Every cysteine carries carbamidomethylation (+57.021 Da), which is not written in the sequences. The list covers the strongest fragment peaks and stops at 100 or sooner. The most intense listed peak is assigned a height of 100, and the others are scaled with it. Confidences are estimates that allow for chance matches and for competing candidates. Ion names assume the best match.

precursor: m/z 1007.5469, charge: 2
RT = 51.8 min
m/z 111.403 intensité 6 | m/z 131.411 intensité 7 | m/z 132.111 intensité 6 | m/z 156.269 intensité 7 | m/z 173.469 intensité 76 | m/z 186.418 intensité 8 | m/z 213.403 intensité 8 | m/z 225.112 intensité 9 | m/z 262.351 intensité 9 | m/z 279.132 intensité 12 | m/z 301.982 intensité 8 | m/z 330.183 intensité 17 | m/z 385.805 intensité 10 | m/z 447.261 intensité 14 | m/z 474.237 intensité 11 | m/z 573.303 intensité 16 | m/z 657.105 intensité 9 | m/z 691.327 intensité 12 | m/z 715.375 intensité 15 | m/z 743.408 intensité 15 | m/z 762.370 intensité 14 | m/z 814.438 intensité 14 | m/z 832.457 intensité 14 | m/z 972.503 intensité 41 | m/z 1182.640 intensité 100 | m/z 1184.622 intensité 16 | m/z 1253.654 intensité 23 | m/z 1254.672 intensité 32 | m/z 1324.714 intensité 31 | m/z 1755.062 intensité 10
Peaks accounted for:
- 691.327: y6
- 762.370: y7 +A
- 972.503: y9 +PI
- 1182.640: y11 +PL
- 1324.714: y13 +AA
- 447.261: b4
- 832.457: b9
- 330.183: b3-H2O
- 573.303: b6-H2O
- 743.408: b8-H2O
Best hit: FTVVSGVAAPLPIANVDTDK (90%)
PTMs: none
Calculated monoisotopic mass: 2013.0783 Da
Bonds covered: 6 of 19
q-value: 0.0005
From protein: 3-isopropylmalate dehydratase (leu2, B6K3Q2)
Protein's organism: Schizosaccharomyces japonicus
Precursor neutral mass: 2013.079 Da
Residues the ladder does not order: F1-V4, S5-V7, P10-L11, P12-I13, N15-K20

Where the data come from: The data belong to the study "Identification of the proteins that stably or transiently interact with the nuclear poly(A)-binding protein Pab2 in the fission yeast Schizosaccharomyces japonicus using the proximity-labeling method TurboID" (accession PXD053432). Species: Schizosaccharomyces japonicus. Sample details: material: vegetative cells; genotype: parental strain (untagged); treatment: no bait (parental control); extract: streptavidin enrichment of biotinylated proteins. Protein cleavage by trypsin. Precursors were fragmented using HCD; instrument: Orbitrap Fusion.